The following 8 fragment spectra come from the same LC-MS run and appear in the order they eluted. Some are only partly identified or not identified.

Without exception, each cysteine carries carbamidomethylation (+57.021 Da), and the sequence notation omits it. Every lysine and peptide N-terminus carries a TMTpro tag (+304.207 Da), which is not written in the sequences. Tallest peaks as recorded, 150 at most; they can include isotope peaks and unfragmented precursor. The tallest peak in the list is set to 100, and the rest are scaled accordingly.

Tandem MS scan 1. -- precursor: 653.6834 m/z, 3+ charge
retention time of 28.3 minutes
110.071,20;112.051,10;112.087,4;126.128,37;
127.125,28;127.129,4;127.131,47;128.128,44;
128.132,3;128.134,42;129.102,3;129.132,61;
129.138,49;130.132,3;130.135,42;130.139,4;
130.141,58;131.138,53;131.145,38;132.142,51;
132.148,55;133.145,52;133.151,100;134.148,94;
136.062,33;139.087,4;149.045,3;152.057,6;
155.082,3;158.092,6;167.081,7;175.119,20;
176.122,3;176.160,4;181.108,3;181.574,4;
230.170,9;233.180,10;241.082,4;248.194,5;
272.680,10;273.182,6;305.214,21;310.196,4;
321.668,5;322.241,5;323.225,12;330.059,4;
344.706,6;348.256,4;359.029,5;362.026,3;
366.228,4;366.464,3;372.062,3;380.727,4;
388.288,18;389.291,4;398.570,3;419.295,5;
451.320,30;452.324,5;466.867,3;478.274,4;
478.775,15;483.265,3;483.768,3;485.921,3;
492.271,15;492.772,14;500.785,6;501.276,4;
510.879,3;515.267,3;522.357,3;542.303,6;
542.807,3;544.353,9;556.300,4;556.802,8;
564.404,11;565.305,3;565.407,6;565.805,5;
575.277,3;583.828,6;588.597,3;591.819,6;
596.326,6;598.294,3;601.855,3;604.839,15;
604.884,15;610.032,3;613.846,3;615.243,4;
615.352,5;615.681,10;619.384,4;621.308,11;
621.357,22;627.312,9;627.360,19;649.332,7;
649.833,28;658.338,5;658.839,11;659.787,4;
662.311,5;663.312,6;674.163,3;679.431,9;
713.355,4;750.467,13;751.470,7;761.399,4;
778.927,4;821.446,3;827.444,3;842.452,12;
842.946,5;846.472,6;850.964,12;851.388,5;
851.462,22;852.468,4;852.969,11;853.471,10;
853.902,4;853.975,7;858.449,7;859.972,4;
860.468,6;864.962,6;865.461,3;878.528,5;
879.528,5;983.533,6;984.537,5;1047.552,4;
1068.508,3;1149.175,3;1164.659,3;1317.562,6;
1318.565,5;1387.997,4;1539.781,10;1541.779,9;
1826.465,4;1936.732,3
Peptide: RSAS[Phospho]ASHQADIK
Match confidence: fairly high
Lower-ranked matches: RSASAS[Phospho]HQADIK - very low
These differ only in where the modification sits.
Fragment matches, assuming the first: 451.320: y_1; 564.404: y_2; 679.431: y_3; 750.467: y_4; 878.528: y_5; 619.384: b_3; 310.196: b_3 2+; 662.311: y_9-NH3 2+; 344.706: b_4-H3PO4 2+; 846.472: b_6-H3PO4; 983.533: b_7-H3PO4; 492.271: b_7-H3PO4 2+; 556.300: b_8-H3PO4 2+; 591.819: b_9-H3PO4 2+; 649.332: b_10-H3PO4 2+; 110.071: immonium H; 112.087: immonium R-NH3; 305.214: whole tag; 126.128: reporter ion; 127.125: reporter ion; 127.129: reporter ion; 127.131: reporter ion; 128.128: reporter ion; 128.132: reporter ion; 128.134: reporter ion; 129.132: reporter ion; 129.138: reporter ion; 130.132: reporter ion; 130.135: reporter ion; 130.139: reporter ion; 130.141: reporter ion; 131.138: reporter ion; 131.145: reporter ion; 132.142: reporter ion; 132.148: reporter ion; 133.145: reporter ion; 133.151: reporter ion; 134.148: reporter ion; 452.324: y_1 M+1; 492.772: b_7-H3PO4 2+ M+1; 565.407: y_2 M+1; 751.470: y_4 M+1; 879.528: y_5 M+1; 984.537: b_7-H3PO4 M+1

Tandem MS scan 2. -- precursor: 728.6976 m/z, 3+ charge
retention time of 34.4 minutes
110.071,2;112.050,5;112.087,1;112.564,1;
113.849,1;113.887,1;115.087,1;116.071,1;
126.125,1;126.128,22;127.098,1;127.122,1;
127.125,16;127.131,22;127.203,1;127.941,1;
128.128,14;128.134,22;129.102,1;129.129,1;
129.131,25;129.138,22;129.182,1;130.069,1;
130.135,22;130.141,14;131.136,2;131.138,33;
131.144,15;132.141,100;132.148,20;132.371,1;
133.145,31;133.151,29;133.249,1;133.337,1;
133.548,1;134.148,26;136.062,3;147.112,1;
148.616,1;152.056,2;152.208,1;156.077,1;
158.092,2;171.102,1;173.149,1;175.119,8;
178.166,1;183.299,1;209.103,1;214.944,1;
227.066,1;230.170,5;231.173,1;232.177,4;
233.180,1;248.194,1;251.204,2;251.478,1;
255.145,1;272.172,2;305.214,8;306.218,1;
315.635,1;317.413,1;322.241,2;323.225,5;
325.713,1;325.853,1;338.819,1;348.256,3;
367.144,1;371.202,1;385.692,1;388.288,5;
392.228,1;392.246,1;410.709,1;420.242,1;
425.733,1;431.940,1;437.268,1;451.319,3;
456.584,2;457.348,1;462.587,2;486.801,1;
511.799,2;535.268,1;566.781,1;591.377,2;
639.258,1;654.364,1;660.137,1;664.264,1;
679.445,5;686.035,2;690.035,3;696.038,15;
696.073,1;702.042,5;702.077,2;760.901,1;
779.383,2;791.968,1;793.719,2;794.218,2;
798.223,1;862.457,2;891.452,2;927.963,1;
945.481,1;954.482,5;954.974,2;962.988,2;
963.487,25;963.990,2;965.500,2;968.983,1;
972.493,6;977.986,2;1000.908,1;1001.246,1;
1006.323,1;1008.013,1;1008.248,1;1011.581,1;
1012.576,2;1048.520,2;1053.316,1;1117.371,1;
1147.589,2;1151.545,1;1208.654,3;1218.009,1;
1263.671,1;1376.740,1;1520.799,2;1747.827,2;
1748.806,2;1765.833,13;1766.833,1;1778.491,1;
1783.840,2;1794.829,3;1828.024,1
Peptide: SSSSGS[Phospho]VGESSSKGPR
Match confidence: medium
Lower-ranked matches: SSSS[Phospho]GSVGESSSKGPR - very low
These differ only in where the modification sits.
Fragment matches, assuming the first: 175.119: y_1; 272.172: y_2; 511.799: y_7 2+; 1208.654: y_9; 654.364: y_10 2+; 392.246: b_1; 158.092: y_1-NH3; 255.145: y_2-NH3; 1376.740: y_11-H3PO4; 1520.799: y_13-H3PO4; 760.901: y_13-H3PO4 2+; 779.383: b_6-H3PO4; 1151.545: b_10-H3PO4; 696.038: prec-H3PO4 3+; 112.087: immonium R-NH3; 305.214: whole tag; 126.125: reporter ion; 126.128: reporter ion; 127.122: reporter ion; 127.125: reporter ion; 127.131: reporter ion; 128.128: reporter ion; 128.134: reporter ion; 129.129: reporter ion; 129.131: reporter ion; 129.138: reporter ion; 130.135: reporter ion; 130.141: reporter ion; 131.136: reporter ion; 131.138: reporter ion; 131.144: reporter ion; 132.141: reporter ion; 132.148: reporter ion; 133.145: reporter ion; 133.151: reporter ion; 134.148: reporter ion; 306.218: whole tag M+1

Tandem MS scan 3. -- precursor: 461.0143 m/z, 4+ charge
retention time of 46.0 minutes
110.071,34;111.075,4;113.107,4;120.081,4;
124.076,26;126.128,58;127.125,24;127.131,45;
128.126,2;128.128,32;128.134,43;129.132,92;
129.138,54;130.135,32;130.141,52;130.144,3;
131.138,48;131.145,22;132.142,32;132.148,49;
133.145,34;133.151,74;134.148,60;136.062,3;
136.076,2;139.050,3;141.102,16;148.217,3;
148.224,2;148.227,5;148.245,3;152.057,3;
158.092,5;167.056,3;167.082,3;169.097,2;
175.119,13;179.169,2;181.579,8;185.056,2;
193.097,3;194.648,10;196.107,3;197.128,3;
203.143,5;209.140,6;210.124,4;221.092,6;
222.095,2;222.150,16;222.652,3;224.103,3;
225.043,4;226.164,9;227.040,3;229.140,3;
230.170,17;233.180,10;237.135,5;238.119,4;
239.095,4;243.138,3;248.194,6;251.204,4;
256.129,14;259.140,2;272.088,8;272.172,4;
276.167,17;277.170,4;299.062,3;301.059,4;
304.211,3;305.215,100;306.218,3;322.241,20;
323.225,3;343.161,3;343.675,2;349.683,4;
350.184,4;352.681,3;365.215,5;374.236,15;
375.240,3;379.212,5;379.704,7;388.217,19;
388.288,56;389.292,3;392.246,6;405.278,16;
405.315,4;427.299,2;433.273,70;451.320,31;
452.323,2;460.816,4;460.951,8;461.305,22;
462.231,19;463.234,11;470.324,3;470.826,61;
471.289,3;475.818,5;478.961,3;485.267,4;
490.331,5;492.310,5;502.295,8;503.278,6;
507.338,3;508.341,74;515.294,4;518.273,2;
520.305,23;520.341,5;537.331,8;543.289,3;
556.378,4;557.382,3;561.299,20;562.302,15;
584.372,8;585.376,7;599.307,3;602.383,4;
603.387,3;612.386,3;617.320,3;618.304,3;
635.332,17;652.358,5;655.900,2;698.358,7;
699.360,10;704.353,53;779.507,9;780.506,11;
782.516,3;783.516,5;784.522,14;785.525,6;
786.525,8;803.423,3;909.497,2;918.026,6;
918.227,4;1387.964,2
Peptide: QSDS[Phospho]VKGK
Match confidence: high
Fragment matches: 451.320: y_1; 226.164: y_1 2+; 508.341: y_2; 470.826: y_3 2+; 433.273: b_1; 520.305: b_2; 635.332: b_3; 490.331: y_2-H2O; 612.386: y_6-H3PO4 2+; 655.900: y_7-H3PO4 2+; 502.295: b_2-H2O; 503.278: b_2-NH3; 617.320: b_3-H2O; 618.304: b_3-NH3; 704.353: b_4-H3PO4; 803.423: b_5-H3PO4; 405.278: a_1; 492.310: a_2; 305.215: whole tag; 126.128: reporter ion; 127.125: reporter ion; 127.131: reporter ion; 128.126: reporter ion; 128.128: reporter ion; 128.134: reporter ion; 129.132: reporter ion; 129.138: reporter ion; 130.135: reporter ion; 130.141: reporter ion; 130.144: reporter ion; 131.138: reporter ion; 131.145: reporter ion; 132.142: reporter ion; 132.148: reporter ion; 133.145: reporter ion; 133.151: reporter ion; 134.148: reporter ion; 306.218: whole tag M+1; 452.323: y_1 M+1

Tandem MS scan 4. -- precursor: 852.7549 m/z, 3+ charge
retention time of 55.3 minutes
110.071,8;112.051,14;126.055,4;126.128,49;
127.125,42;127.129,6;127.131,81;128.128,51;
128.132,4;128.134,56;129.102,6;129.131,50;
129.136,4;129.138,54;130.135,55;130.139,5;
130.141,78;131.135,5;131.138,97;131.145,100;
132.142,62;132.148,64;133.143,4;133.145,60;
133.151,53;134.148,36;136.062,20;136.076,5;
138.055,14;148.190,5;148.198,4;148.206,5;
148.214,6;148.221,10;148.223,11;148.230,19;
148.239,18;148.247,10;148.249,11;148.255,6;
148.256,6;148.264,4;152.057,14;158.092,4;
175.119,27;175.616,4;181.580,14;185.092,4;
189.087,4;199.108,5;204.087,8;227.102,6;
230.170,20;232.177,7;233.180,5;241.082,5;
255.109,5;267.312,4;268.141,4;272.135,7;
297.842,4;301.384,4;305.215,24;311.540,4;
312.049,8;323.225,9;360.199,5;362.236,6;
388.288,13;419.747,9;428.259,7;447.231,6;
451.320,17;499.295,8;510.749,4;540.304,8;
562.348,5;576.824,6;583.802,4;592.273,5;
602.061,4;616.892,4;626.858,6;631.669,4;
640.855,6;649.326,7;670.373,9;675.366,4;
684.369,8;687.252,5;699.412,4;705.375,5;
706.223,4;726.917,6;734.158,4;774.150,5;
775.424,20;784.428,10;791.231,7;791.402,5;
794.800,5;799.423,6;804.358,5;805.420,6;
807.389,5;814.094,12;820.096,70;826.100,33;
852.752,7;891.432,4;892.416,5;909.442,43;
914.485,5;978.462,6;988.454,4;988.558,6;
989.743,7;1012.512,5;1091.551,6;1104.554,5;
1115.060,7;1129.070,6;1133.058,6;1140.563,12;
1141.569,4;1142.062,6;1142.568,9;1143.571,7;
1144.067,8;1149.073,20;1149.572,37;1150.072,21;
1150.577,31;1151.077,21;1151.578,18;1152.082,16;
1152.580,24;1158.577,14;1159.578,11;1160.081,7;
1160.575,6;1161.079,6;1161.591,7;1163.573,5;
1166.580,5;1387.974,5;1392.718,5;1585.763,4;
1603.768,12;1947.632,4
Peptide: GHLSRPEAQSLS[Phospho]PYTTSANR
Match confidence: high
Fragment matches: 175.119: y_1; 360.199: y_3; 447.231: y_4; 649.326: y_6; 909.442: y_8; 362.236: b_1; 499.295: b_2; 699.412: b_4; 428.259: b_5 2+; 576.824: b_8 2+; 640.855: b_9 2+; 684.369: b_10 2+; 158.092: y_1-NH3; 272.135: y_2-NH3; 891.432: y_8-H2O; 892.416: y_8-NH3; 978.462: y_9-H3PO4; 1091.551: y_10-H3PO4; 1603.768: y_15-H3PO4; 419.747: b_5-NH3 2+; 675.366: b_10-H2O 2+; 775.424: b_12-H3PO4 2+; 820.096: prec-H3PO4 3+; 852.752: prec 3+; 110.071: immonium H; 136.076: immonium Y; 305.215: whole tag; 126.128: reporter ion; 127.125: reporter ion; 127.129: reporter ion; 127.131: reporter ion; 128.128: reporter ion; 128.132: reporter ion; 128.134: reporter ion; 129.131: reporter ion; 129.136: reporter ion; 129.138: reporter ion; 130.135: reporter ion; 130.139: reporter ion; 130.141: reporter ion; 131.135: reporter ion; 131.138: reporter ion; 131.145: reporter ion; 132.142: reporter ion; 132.148: reporter ion; 133.143: reporter ion; 133.145: reporter ion; 133.151: reporter ion; 134.148: reporter ion

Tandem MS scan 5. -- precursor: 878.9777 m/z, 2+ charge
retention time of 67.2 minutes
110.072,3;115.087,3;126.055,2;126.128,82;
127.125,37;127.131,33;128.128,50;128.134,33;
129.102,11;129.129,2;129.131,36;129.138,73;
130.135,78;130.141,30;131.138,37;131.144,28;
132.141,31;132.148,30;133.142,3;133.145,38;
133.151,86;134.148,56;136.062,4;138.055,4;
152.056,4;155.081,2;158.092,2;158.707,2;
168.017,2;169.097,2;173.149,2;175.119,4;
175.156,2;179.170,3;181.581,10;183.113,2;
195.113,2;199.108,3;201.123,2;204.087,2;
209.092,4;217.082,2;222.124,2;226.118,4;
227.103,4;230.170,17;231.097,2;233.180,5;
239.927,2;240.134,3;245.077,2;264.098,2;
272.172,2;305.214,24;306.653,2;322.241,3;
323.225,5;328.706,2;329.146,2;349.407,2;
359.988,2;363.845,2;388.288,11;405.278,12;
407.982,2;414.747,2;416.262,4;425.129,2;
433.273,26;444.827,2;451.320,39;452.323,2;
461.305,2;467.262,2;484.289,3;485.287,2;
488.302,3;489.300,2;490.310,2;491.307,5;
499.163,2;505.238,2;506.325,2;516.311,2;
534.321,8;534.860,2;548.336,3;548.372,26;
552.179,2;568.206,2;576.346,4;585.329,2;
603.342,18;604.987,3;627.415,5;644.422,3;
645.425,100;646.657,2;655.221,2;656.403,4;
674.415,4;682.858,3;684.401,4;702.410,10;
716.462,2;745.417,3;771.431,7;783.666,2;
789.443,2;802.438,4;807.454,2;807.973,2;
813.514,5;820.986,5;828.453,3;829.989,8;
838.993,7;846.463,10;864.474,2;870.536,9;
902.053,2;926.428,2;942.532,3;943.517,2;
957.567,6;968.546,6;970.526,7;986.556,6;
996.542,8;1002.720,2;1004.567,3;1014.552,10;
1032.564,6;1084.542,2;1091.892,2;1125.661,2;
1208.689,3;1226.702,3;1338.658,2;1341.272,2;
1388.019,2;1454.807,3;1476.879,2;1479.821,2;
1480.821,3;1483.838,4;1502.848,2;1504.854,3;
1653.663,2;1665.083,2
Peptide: QTS[Phospho]VSGPAPPK
Match confidence: high
Fragment matches: 451.320: y_1; 548.372: y_2; 645.425: y_3; 716.462: y_4; 813.514: y_5; 870.536: y_6; 957.567: y_7; 433.273: b_1; 534.321: b_2; 627.415: y_3-H2O; 1125.661: y_9-H3PO4; 1226.702: y_10-H3PO4; 516.311: b_2-H2O; 603.342: b_3-H3PO4; 702.410: b_4-H3PO4; 789.443: b_5-H3PO4; 846.463: b_6-H3PO4; 926.428: b_6-H2O; 943.517: b_7-H3PO4; 1014.552: b_8-H3PO4; 405.278: a_1; 506.325: a_2; 829.989: prec-H3PO4 2+; 155.081: int. GP; 169.097: int. PA; 195.113: int. PP; 226.118: int. GPA; 305.214: whole tag; 126.128: reporter ion; 127.125: reporter ion; 127.131: reporter ion; 128.128: reporter ion; 128.134: reporter ion; 129.129: reporter ion; 129.131: reporter ion; 129.138: reporter ion; 130.135: reporter ion; 130.141: reporter ion; 131.138: reporter ion; 131.144: reporter ion; 132.141: reporter ion; 132.148: reporter ion; 133.142: reporter ion; 133.145: reporter ion; 133.151: reporter ion; 134.148: reporter ion; 452.323: y_1 M+1

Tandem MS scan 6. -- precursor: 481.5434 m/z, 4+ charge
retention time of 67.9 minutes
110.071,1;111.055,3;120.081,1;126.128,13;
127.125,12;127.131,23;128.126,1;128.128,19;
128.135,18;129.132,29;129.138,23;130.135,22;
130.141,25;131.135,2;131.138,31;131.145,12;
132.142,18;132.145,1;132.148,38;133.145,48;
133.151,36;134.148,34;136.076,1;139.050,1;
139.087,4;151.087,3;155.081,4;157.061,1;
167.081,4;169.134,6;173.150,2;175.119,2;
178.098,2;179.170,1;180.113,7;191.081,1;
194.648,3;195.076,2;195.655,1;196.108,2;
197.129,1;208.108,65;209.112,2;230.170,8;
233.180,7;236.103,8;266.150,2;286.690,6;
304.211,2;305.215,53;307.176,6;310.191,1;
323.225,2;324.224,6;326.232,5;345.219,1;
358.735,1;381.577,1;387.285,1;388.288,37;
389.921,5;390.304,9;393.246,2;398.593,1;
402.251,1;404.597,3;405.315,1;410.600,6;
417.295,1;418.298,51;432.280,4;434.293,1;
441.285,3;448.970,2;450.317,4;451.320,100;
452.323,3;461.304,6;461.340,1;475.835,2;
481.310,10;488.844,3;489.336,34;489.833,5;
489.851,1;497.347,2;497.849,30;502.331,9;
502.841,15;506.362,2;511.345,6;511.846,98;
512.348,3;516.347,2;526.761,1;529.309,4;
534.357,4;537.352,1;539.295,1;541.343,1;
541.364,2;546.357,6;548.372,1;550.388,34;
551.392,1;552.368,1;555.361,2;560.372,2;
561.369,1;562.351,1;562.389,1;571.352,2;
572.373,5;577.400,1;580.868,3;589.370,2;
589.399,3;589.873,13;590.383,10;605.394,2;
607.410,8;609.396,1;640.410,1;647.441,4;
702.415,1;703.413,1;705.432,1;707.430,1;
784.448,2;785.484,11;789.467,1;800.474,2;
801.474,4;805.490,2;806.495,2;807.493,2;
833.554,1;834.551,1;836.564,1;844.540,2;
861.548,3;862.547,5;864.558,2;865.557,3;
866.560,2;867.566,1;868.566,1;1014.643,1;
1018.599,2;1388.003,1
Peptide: LATKSS[Phospho]PVK
Match confidence: fairly high
Fragment matches: 451.320: y_1; 550.388: y_2; 647.441: y_3; 324.224: y_3 2+; 418.298: b_1; 489.336: b_2; 590.383: b_3; 511.846: b_4 2+; 555.361: b_5 2+; 434.293: y_1-NH3; 358.735: y_4-H3PO4 2+; 402.251: y_5-H3PO4 2+; 572.373: b_3-H2O; 502.841: b_4-H2O 2+; 546.357: b_5-H2O 2+; 589.873: b_6-H3PO4 2+; 390.304: a_1; 461.340: a_2; 562.389: a_3; 169.134: int. PV-CO; 197.129: int. PV; 506.362: int. TK-CO; 516.347: int. TK-H2O; 534.357: int. TK; 605.394: int. ATK; 305.215: whole tag; 126.128: reporter ion; 127.125: reporter ion; 127.131: reporter ion; 128.126: reporter ion; 128.128: reporter ion; 128.135: reporter ion; 129.132: reporter ion; 129.138: reporter ion; 130.135: reporter ion; 130.141: reporter ion; 131.135: reporter ion; 131.138: reporter ion; 131.145: reporter ion; 132.142: reporter ion; 132.145: reporter ion; 132.148: reporter ion; 133.145: reporter ion; 133.151: reporter ion; 134.148: reporter ion; 452.323: y_1 M+1; 512.348: b_4 2+ M+1; 551.392: y_2 M+1

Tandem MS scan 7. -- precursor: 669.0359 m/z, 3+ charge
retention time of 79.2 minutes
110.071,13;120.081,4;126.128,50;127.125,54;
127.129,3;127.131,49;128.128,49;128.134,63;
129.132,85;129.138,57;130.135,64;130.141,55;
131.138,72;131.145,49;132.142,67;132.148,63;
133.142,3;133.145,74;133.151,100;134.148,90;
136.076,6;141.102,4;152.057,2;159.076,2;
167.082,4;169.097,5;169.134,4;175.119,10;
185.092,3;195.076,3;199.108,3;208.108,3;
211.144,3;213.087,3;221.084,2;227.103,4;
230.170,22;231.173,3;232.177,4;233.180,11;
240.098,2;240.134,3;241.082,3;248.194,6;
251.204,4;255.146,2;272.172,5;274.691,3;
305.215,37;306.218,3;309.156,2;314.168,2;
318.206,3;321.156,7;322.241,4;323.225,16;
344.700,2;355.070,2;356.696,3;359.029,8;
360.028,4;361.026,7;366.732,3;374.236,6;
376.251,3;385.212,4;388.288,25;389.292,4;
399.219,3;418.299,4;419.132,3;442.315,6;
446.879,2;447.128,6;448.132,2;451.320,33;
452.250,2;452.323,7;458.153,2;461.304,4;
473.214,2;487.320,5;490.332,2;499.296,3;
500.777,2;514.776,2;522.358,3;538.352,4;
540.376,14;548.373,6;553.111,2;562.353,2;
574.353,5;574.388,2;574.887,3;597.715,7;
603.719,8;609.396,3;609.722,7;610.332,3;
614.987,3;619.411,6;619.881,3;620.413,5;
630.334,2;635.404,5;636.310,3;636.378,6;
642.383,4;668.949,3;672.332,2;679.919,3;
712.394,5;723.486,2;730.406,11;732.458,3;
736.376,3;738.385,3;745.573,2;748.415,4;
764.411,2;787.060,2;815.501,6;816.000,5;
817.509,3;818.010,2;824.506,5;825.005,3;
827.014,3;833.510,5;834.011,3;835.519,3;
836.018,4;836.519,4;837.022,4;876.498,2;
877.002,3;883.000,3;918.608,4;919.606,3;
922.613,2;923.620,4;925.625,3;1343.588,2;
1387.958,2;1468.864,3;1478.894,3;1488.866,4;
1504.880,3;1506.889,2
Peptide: GAPT[Phospho]PPAVTPPSPK
Match confidence: medium
Lower-ranked matches: GAPTPPAVT[Phospho]PPSPK - very low
These differ only in where the modification sits.
Fragment matches, assuming the first: 451.320: y_1; 548.373: y_2; 274.691: y_2 2+; 635.404: y_3; 318.206: y_3 2+; 732.458: y_4; 366.732: y_4 2+; 636.378: prec-H3PO4 3+; 305.215: whole tag; 126.128: reporter ion; 127.125: reporter ion; 127.129: reporter ion; 127.131: reporter ion; 128.128: reporter ion; 128.134: reporter ion; 129.132: reporter ion; 129.138: reporter ion; 130.135: reporter ion; 130.141: reporter ion; 131.138: reporter ion; 131.145: reporter ion; 132.142: reporter ion; 132.148: reporter ion; 133.142: reporter ion; 133.145: reporter ion; 133.151: reporter ion; 134.148: reporter ion; 306.218: whole tag M+1; 452.323: y_1 M+1

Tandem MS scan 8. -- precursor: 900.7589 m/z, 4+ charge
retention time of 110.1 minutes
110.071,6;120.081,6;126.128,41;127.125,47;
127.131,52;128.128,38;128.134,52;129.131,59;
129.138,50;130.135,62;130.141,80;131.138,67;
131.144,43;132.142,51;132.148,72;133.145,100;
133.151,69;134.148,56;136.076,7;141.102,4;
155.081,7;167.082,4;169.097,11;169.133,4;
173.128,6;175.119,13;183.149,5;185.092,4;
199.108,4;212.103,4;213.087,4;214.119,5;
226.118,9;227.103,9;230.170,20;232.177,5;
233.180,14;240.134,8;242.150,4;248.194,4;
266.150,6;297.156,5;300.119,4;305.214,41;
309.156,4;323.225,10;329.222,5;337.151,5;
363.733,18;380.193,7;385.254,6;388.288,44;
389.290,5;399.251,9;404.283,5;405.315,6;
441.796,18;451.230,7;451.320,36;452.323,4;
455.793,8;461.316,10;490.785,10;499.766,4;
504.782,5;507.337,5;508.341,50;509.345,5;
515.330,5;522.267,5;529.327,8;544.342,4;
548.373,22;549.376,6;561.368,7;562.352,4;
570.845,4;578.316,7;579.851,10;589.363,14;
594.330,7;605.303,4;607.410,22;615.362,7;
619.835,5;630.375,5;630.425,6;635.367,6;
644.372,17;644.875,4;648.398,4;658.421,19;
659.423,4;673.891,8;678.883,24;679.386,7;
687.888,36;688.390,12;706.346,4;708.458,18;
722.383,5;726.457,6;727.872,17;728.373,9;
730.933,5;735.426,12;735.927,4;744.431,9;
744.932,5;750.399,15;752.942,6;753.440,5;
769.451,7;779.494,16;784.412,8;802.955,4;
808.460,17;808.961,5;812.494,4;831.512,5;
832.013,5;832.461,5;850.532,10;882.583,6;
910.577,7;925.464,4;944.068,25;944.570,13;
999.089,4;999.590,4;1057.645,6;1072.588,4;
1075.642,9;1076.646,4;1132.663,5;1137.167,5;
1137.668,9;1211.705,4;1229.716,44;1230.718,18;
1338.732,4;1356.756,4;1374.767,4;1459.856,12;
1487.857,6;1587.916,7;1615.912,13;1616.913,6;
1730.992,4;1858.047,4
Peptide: RPVS[Phospho]AIFTESIQPQKPGPGAAATVGK
Match confidence: high
Fragment matches: 451.320: y_1; 508.341: y_2; 607.410: y_3; 708.458: y_4; 779.494: y_5; 850.532: y_6; 1075.642: y_9; 1132.663: y_10; 1229.716: y_11; 615.362: y_11 2+; 831.512: y_12 2+; 944.068: y_14 2+; 461.316: b_1; 329.222: b_3 2+; 504.782: b_6 2+; 578.316: b_7 2+; 1211.705: y_11-H2O; 999.089: y_15-H2O 2+; 726.457: b_4-H3PO4; 363.733: b_4-H3PO4 2+; 399.251: b_5-H3PO4 2+; 910.577: b_6-H3PO4; 455.793: b_6-H3PO4 2+; 1057.645: b_7-H3PO4; 529.327: b_7-H3PO4 2+; 579.851: b_8-H3PO4 2+; 619.835: b_8-H2O 2+; 644.372: b_9-H3PO4 2+; 1374.767: b_10-H3PO4; 687.888: b_10-H3PO4 2+; 727.872: b_10-H2O 2+; 1487.857: b_11-H3PO4; 744.431: b_11-H3PO4 2+; 784.412: b_11-H2O 2+; 1615.912: b_12-H3PO4; 808.460: b_12-H3PO4 2+; 1137.167: b_15-H3PO4 2+; 155.081: int. PG; 212.103: int. GPG; 214.119: int. AAA; 226.118: int. QP; 242.150: int. IQ; 297.156: int. PGAA; 309.156: int. PGPG; 380.193: int. PGPGA; 451.230: int. PGPGAA; 561.368: int. QK; 658.421: int. PQK; 812.494: int. PQKPG; 120.081: immonium F; 305.214: whole tag; 126.128: reporter ion; 127.125: reporter ion; 127.131: reporter ion; 128.128: reporter ion; 128.134: reporter ion; 129.131: reporter ion; 129.138: reporter ion; 130.135: reporter ion; 130.141: reporter ion; 131.138: reporter ion; 131.144: reporter ion; 132.142: reporter ion; 132.148: reporter ion; 133.145: reporter ion; 133.151: reporter ion; 134.148: reporter ion; 452.323: y_1 M+1; 509.345: y_2 M+1; 644.875: b_9-H3PO4 2+ M+1; 659.423: int. PQK M+1; 688.390: b_10-H3PO4 2+ M+1; 728.373: b_10-H2O 2+ M+1; 744.932: b_11-H3PO4 2+ M+1; 808.961: b_12-H3PO4 2+ M+1; 832.013: y_12 2+ M+1; 944.570: y_14 2+ M+1; 999.590: y_15-H2O 2+ M+1; 1076.646: y_9 M+1; 1137.668: b_15-H3PO4 2+ M+1; 1230.718: y_11 M+1; 1616.913: b_12-H3PO4 M+1

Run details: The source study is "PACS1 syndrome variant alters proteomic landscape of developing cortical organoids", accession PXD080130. The material is from Homo sapiens. Recorded for this sample: material: cortical organoids. The protein sample was treated with trypsin for digestion. Instrument and fragmentation method: Orbitrap Fusion Lumos, HCD.